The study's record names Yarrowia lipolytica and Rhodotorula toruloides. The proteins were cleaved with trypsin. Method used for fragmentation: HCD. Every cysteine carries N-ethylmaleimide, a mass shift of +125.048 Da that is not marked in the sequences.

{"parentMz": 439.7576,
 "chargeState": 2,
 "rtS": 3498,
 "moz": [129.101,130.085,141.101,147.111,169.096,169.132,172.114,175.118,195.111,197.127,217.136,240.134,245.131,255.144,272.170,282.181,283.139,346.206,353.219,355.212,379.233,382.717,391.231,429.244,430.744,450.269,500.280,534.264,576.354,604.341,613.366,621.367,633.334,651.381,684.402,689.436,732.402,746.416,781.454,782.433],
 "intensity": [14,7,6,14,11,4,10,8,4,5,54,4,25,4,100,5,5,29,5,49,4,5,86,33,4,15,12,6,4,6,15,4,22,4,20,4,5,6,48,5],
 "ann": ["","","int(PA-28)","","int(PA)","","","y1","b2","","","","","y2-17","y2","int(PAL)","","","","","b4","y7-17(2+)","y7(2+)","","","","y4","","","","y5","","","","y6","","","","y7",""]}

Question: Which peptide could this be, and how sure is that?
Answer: PPALDLPR (99%)